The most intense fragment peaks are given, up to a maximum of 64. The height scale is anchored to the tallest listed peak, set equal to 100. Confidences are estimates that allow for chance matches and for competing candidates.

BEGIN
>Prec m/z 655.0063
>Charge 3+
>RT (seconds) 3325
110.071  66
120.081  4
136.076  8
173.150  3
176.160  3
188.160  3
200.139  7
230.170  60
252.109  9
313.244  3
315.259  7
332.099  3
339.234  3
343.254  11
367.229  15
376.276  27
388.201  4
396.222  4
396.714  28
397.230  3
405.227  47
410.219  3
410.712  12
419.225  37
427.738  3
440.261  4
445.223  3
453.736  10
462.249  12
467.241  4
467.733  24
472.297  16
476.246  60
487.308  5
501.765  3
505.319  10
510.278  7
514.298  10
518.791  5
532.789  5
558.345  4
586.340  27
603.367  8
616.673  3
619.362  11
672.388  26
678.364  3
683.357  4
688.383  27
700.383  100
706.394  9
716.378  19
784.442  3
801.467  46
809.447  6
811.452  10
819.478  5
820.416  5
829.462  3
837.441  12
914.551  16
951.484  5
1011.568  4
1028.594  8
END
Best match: [TMT6plex]-IENNHNIIS[Phospho]NEK[TMT6plex] (confidence 99%)
Formula: C75[13C]8H138N21[15N]2O29P; Monoisotopic mass: 1961.9978 Da; Explained intensity: 71%; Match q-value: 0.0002; Protein: Uncharacterized protein (PF3D7_1413700, Q8ILV8); Protein positions: 928-939
Marked peaks:
- y1, 376.276
- y2, 505.319
- y3, 619.362
- b1, 343.254
- b2, 472.297
- b3, 586.340
- b4, 700.383
- b5, 837.441
- b5^2, 419.225
- b6, 951.484
- b6^2, 476.246
- b7^2, 532.789
- y2-18, 487.308
- y4-98, 688.383
- y5-98, 801.467
- y6-98, 914.551
- y7-98, 1028.594
- b4-17, 683.357
- b5-17, 820.416
- b5-18^2, 410.219
- b5-17^2, 410.712
- b6-18^2, 467.241
- b6-17^2, 467.733
- a1, 315.259
- a3, 558.345
- a4, 672.388
- a5, 809.447
- internal NH, 252.109
- imm H, 110.071
- cleaved tag, 230.170

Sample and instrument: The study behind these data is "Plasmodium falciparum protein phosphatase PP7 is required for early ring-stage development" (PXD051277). The biological source of the sample is Plasmodium falciparum 3D7. The sample: strain: 3D7 DiCre PP7-HA:loxP; material: schizonts (saponin-lysed parasite pellet); medium: RPMI 1640 with Albumax II in human erythrocytes; extract: SMOAC phosphopeptide enrichment, basic reversed-phase fractionation; tmt channels: vehicle (DMSO) vs rapamycin-induced PP7 disruption, 5 each; fraction: fraction 4. Proteolysis: trypsin. For these measurements the instrument was Orbitrap Eclipse and fragmentation was done by HCD.